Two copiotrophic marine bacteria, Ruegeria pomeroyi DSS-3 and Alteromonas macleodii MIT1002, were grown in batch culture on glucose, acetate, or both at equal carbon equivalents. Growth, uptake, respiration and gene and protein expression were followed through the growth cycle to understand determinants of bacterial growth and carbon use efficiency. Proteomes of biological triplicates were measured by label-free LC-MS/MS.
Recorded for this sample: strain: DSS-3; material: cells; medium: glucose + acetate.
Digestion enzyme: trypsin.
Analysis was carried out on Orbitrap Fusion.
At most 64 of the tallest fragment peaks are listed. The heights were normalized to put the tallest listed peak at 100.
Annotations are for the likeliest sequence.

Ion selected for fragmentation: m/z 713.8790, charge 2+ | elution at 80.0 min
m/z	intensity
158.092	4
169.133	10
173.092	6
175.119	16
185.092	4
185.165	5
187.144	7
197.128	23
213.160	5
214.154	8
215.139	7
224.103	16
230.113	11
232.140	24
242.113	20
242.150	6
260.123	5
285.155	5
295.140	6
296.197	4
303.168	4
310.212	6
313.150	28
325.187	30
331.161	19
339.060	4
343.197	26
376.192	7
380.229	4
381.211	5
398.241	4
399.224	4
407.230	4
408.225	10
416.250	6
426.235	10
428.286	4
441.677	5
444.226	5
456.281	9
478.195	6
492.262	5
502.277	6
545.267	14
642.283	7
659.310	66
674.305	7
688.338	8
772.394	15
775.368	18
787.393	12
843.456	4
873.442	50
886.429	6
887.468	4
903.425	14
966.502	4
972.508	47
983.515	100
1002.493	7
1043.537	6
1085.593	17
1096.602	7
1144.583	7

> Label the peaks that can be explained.
175.119 (y1), 232.140 (y2), 545.267 (y5), 674.305 (y6), 787.393 (y7), 983.515 (y9), 492.262 (y9^2), 1096.602 (y10), 260.123 (b3), 331.161 (b4), 158.092 (y1-NH3), 242.113 (b3-H2O), 313.150 (b4-H2O), 426.235 (b5-H2O), 303.168 (a4), 310.212 (int. LPV)

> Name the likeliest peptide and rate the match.
1. GTTALPVLETPDGR, 99%
Likely co-fragmented peptide: LTQIVTLPGESNR [z=2] - 215.139 (b2), 343.197 (b3), 376.192 (y3), 456.281 (b4), 659.310 (y6), 772.394 (y7), 873.442 (y8), 972.508 (y9), 1085.593 (y10)